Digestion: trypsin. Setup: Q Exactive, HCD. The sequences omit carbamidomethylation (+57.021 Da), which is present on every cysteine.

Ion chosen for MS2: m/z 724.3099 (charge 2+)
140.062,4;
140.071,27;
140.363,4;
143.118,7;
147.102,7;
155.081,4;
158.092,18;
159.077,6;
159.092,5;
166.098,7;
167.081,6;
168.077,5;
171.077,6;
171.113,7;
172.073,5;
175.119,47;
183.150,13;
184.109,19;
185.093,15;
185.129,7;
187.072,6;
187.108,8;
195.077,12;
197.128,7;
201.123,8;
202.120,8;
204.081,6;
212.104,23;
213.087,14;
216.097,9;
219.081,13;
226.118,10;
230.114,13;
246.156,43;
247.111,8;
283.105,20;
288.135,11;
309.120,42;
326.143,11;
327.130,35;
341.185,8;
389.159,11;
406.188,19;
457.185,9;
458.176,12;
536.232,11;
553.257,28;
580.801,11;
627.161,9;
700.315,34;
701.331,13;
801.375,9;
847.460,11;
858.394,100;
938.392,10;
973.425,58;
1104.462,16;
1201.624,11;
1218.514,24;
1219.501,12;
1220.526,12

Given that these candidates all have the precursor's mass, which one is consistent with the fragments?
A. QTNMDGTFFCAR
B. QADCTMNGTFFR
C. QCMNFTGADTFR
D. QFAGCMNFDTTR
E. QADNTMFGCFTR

Answer A: QTNMDGTFFCAR. Counting the matched b and y ions gives 11 for A, 1 for B, 1 for C, 1 for D and 1 for E.

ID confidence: firm, 99%
Fragment ions: 158.092 [y1-NH3], 159.077 [int. GT], 175.119 [y1], 202.120 [a2], 212.104 [b2-H2O], 213.087 [b2-NH3], 216.097 [int. TN], 230.114 [b2], 246.156 [y2], 326.143 [b3-H2O], 327.130 [b3-NH3], 389.159 [y3-NH3], 406.188 [y3], 457.185 [b4-H2O], 458.176 [b4-NH3], 536.232 [y4-NH3], 553.257 [y4], 700.315 [y5], 801.375 [y6], 858.394 [y7], 973.425 [y8], 1104.462 [y9], 1218.514 [y10]